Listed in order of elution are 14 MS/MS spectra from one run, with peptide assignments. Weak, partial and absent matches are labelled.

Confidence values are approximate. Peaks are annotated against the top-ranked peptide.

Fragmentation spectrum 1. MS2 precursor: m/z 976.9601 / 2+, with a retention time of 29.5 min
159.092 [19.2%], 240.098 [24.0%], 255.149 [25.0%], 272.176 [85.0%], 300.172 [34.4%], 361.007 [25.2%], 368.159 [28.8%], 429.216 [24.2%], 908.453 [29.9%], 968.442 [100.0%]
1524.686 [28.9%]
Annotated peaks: 159.092 (W immonium), 272.176 (a2), 300.172 (b2), 429.216 (b3), 908.453 (y7), 968.442 (prec-NH3^2), 1524.686 (y13)
Peptide call: WLESNQSAEKDEFNQK (0.60)

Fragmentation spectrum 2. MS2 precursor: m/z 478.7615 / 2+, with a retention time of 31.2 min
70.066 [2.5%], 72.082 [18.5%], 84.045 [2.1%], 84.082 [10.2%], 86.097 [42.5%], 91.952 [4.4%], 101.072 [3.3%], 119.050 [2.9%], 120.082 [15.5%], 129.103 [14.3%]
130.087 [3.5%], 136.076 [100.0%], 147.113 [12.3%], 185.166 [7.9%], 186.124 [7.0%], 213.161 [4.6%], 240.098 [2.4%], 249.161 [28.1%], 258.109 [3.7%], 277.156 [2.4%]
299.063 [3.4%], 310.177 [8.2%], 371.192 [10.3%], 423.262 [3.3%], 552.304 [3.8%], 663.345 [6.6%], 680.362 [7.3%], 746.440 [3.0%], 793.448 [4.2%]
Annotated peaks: 84.045 (E-H2O immonium), 84.082 (K-NH3 immonium), 86.097 (L/I immonium), 101.072 (Q immonium), 129.103 (y1-H2O), 130.087 (y1-NH3), 136.076 (Y immonium), 147.113 (y1), 240.098 (int(QE-H2O)), 249.161 (a2), 258.109 (int(QE)), 277.156 (b2), 310.177 (y2), 371.192 (int(LQE)), 423.262 (y3), 552.304 (y4), 680.362 (y5), 793.448 (y6)
Peptide call: YLQELYK (0.98)
Elemental formula: C46H69N9O13
Share of listed intensity explained: 77%
Bonds covered: 6 of 6
Taxon: Dictyostelium discoideum

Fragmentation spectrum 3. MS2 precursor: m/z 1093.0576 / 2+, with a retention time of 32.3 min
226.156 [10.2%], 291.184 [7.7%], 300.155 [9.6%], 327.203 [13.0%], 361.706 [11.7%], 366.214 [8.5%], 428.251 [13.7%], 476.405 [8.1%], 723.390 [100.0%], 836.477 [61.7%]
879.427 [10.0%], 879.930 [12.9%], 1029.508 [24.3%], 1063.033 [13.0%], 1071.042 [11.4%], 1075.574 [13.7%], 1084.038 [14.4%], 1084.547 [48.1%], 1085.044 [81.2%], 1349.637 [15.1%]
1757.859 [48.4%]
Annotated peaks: 226.156 (b2), 300.155 (int(PTT)), 327.203 (b3), 428.251 (b4), 723.390 (y6), 836.477 (y7), 879.427 (y16^2), 879.930 (y16^2 iso1), 1084.038 (prec-H2O^2), 1084.547 (prec-NH3^2), 1085.044 (prec-NH3^2 iso1), 1349.637 (b13), 1757.859 (y16)
Peptide call: KPTTPTSSGEFTDIPHSNIR (0.90)
Elemental formula: C94H149N27O33
Share of listed intensity explained: 82%
Bonds covered: 5 of 19
Taxon: Dictyostelium discoideum

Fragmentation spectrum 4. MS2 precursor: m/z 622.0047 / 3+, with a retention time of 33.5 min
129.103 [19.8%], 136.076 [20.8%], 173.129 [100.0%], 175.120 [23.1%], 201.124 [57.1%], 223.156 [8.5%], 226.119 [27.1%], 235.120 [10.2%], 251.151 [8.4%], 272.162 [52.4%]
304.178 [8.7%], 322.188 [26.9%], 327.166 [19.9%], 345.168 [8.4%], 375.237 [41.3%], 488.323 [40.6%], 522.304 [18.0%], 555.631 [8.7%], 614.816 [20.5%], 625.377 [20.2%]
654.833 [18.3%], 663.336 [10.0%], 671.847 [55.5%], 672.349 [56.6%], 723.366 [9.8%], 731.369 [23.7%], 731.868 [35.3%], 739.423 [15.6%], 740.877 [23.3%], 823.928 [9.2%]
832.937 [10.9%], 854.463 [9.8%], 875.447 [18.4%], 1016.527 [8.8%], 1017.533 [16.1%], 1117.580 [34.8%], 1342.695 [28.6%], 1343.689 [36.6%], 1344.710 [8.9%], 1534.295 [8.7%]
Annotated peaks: 136.076 (Y immonium), 173.129 (a2), 175.120 (y1), 201.124 (b2), 223.156 (int(IH-CO)), 226.119 (int(PQ)), 235.120 (int(HP)), 251.151 (int(IH)), 272.162 (b3), 322.188 (int(AIH)), 327.166 (int(PQT)), 375.237 (y3), 488.323 (y4), 522.304 (b5), 614.816 (y10-NH3^2), 625.377 (y5), 663.336 (y11-NH3^2), 671.847 (y11^2), 672.349 (y11^2 iso1), 731.369 (y12-H2O^2), 731.868 (y12-NH3^2), 739.423 (y6), 823.928 (y14-NH3^2), 1016.527 (y8), 1117.580 (y9), 1342.695 (y11), 1343.689 (y11 iso1)
Peptide call: SIAIHPQTYNNHISLR (0.99)
Elemental formula: C82H130N26O24
Share of listed intensity explained: 83%
Bonds covered: 10 of 15
Taxon: Dictyostelium discoideum

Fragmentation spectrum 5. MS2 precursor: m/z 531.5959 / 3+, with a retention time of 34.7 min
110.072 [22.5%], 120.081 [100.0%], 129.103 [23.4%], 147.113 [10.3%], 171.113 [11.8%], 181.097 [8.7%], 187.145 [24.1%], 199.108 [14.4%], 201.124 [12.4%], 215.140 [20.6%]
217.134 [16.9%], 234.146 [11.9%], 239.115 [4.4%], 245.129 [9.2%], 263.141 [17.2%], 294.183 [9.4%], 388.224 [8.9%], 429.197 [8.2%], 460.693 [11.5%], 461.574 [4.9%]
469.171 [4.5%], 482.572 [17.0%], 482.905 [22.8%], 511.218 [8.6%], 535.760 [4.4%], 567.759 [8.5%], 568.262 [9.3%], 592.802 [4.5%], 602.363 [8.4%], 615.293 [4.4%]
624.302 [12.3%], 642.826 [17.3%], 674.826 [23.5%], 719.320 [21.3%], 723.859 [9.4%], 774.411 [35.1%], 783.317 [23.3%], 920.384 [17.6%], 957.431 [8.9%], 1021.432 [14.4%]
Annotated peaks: 110.072 (H immonium), 120.081 (F immonium), 129.103 (y1-H2O), 147.113 (y1), 171.113 (int(PT-CO)), 181.097 (int(PT-H2O)), 187.145 (int(TL-CO)), 199.108 (int(PT)), 215.140 (int(TL)), 217.134 (a2), 234.146 (y2), 239.115 (int(TH)), 245.129 (b2), 460.693 (y8^2), 469.171 (int(HSED)), 482.572 (y13^3), 482.905 (y13^3 iso1), 511.218 (y9^2), 535.760 (y10-CH4SO^2), 567.759 (y10^2), 568.262 (y10^2 iso1), 615.293 (y11-H2O^2), 624.302 (y11^2), 642.826 (y12-CH4SO^2), 674.826 (y12^2), 719.320 (y7-CH4SO), 783.317 (y7), 920.384 (y8), 957.431 (y9-CH4SO), 1021.432 (y9)
Peptide call: FPTLLTHSEDM(+15.99)ASK (0.99)
Elemental formula: C69H109N17O24S
Share of listed intensity explained: 81%
Bonds covered: 9 of 13
Taxon: Dictyostelium discoideum

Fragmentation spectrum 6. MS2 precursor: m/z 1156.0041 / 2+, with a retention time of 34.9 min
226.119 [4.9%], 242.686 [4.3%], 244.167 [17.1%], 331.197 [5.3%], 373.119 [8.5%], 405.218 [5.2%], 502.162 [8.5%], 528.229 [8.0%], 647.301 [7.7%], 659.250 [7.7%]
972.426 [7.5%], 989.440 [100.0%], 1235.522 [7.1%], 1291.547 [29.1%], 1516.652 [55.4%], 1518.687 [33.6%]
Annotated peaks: 226.119 (int(PQ)), 244.167 (y2), 331.197 (y3), 405.218 (b3), 528.229 (int(PQGGGM)), 647.301 (y6), 989.440 (y10), 1291.547 (y14), 1516.652 (y16)
Peptide call: LYQEGGM(+15.99)PQGGGMPGGMSNDSPK (0.90)
Elemental formula: C94H147N27O35S3
Share of listed intensity explained: 75%
Bonds covered: 7 of 22
Taxon: Dictyostelium discoideum

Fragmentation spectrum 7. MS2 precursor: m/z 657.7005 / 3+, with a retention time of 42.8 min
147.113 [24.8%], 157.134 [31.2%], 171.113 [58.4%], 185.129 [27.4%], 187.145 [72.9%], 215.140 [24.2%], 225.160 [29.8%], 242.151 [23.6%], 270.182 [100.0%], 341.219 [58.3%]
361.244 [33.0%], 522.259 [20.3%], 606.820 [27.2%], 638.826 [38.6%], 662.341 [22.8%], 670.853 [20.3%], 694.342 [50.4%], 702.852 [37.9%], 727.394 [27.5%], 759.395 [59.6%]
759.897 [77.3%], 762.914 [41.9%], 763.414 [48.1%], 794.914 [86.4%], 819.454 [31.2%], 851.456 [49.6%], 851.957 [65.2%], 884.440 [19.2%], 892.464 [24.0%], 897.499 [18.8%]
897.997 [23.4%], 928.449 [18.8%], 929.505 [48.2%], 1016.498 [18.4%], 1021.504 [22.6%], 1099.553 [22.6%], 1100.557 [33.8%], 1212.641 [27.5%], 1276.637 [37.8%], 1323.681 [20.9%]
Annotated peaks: 147.113 (y1), 157.134 (int(LA-CO)), 171.113 (b2), 185.129 (int(LA)), 242.151 (int(LQ)), 270.182 (b3), 341.219 (int(GVLA)), 522.259 (y4), 606.820 (y11-CH4SO^2), 638.826 (y11^2), 670.853 (y12-CH4SO^2), 694.342 (y12-NH3^2), 702.852 (y12^2), 727.394 (y13-CH4SO^2), 759.395 (y13^2), 759.897 (y13^2 iso1), 762.914 (y14-CH4SO^2), 763.414 (y14-CH4SO^2 iso1), 794.914 (y14^2), 819.454 (y15-CH4SO^2), 851.456 (y15^2), 851.957 (y15^2 iso1), 897.499 (y17-CH4SO^2), 897.997 (y17-CH4SO^2 iso1), 929.505 (y17^2), 1212.641 (y11-CH4SO), 1276.637 (y11)
Peptide call: IGVLALQGGFKEHVEM(+15.99)VK (0.99)
Elemental formula: C89H147N23O25S
Share of listed intensity explained: 76%
Bonds covered: 9 of 17
Taxon: Dictyostelium discoideum

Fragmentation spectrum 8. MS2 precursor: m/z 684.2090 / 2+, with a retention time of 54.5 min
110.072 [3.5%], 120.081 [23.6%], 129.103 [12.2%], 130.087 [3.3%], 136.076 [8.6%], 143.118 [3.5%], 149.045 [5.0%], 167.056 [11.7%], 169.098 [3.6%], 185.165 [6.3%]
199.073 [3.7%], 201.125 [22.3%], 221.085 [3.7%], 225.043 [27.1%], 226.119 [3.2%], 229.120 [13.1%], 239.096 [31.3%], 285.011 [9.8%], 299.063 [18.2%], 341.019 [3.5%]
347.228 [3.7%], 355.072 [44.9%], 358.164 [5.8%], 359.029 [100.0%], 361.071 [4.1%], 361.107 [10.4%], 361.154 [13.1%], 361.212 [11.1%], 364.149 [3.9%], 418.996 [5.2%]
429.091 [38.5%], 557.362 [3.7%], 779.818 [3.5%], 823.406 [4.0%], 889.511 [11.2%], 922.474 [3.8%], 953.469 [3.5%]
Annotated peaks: none
Peptide call: no peptide assigned

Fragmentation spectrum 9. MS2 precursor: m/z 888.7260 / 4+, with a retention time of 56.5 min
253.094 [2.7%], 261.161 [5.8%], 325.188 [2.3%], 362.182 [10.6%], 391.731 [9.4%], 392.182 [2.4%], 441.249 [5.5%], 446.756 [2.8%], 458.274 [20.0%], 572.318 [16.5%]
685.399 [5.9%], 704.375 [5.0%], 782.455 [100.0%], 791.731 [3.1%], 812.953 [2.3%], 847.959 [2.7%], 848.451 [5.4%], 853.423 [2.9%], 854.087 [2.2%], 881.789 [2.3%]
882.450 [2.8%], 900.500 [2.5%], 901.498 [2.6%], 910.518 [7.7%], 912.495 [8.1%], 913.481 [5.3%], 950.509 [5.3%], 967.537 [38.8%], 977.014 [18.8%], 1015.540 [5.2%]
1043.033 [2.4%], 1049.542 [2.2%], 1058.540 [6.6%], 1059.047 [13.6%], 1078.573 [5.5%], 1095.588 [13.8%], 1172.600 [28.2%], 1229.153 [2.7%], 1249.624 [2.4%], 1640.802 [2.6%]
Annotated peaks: 261.161 (b2), 325.188 (int(PIN)), 391.731 (y7^2), 392.182 (int(YLD)), 441.249 (y4-NH3), 446.756 (y8-H2O^2), 458.274 (y4), 572.318 (y5), 685.399 (y6), 704.375 (b7), 782.455 (y7), 847.959 (b17^2), 900.500 (b9), 901.498 (b9 iso1), 910.518 (y8), 912.495 (b18^2), 950.509 (y9-NH3), 967.537 (y9), 977.014 (b19^2), 1015.540 (b10), 1049.542 (b20-H2O^2), 1058.540 (b20^2), 1059.047 (b20^2 iso1), 1078.573 (y10-NH3), 1095.588 (y10), 1172.600 (b22^2), 1229.153 (b23^2)
Peptide call: IFNGSGKPVDKGPNVLAEEYLDIQGQPINPSVR (0.99)
Elemental formula: C158H251N43O50
Share of listed intensity explained: 88%
Bonds covered: 16 of 32
Taxon: Dictyostelium discoideum

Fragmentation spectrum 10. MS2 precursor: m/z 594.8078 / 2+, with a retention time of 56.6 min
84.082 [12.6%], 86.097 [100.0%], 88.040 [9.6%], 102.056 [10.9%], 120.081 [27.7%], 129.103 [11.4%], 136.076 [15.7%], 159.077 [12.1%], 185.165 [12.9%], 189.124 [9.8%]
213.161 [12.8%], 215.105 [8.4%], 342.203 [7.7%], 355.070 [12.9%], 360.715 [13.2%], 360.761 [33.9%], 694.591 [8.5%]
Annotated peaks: 86.097 (L/I immonium), 88.040 (D immonium), 102.056 (E immonium), 185.165 (a2), 189.124 (y2), 213.161 (b2), 215.105 (int(VD)), 342.203 (b3)
Peptide call: LVEDDTVDLVA (0.60)

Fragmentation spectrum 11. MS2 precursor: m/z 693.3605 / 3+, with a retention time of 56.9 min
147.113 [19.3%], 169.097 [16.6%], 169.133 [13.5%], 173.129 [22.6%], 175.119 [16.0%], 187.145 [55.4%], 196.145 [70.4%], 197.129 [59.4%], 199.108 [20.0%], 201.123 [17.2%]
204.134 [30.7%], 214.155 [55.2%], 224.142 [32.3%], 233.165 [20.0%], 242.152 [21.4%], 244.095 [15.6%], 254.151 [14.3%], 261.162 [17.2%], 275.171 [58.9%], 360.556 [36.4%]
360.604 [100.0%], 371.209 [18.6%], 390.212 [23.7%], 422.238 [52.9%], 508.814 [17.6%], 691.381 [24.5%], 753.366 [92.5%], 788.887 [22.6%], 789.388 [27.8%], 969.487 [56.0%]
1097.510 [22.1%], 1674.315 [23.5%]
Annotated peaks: 147.113 (y1), 169.097 (int(AP)), 204.134 (y2), 214.155 (a2), 224.142 (b2-H2O), 242.152 (b2), 261.162 (y5^2), 275.171 (y3), 371.209 (b3-H2O), 390.212 (y7-NH3^2), 422.238 (y4), 753.366 (y14^2), 788.887 (y15^2), 789.388 (y15^2 iso1), 969.487 (b9-H2O)
Peptide call: QLFIAPEGMHTGQFVFAGK (0.90)
Elemental formula: C97H144N24O25S
Share of listed intensity explained: 50%
Bonds covered: 8 of 18
Taxon: Dictyostelium discoideum

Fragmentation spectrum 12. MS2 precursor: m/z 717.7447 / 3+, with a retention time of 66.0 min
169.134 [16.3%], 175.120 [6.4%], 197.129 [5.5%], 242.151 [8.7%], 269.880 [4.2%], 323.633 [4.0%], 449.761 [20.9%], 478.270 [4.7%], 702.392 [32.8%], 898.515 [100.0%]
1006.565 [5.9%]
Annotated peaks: 169.134 (int(VP-CO)), 175.120 (y1), 197.129 (int(VP)), 242.151 (b3), 449.761 (y9^2), 702.392 (y7), 898.515 (y9), 1006.565 (b11-NH3)
Peptide call: GALVLNTGSPLMVPVGQATLGR (0.60)

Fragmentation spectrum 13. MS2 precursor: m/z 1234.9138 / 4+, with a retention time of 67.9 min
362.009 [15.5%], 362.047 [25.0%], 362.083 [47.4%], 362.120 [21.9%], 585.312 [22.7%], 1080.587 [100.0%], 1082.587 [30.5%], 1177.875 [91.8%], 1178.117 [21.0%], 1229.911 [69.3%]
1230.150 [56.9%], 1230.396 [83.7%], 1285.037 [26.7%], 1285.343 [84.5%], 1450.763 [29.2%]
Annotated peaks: none
Peptide call: not identified

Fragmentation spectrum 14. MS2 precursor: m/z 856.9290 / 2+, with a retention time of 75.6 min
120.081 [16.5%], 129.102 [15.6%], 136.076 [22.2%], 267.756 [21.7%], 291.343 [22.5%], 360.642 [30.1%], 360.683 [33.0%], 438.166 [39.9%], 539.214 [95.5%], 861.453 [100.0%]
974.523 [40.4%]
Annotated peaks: 129.102 (y1-H2O), 438.166 (b4), 539.214 (b5), 861.453 (y7), 974.523 (y8)
Peptide call: (-17.03)-QPNDTSIISAWEQLK (0.90)
Elemental formula: C76H117N19O26
Share of listed intensity explained: 67%
Bonds covered: 4 of 14
Taxon: Dictyostelium discoideum

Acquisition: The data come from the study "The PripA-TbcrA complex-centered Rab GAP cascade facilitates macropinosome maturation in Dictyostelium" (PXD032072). Sample organism: Dictyostelium discoideum. Proteolysis: trypsin. Acquired on Q Exactive with HCD.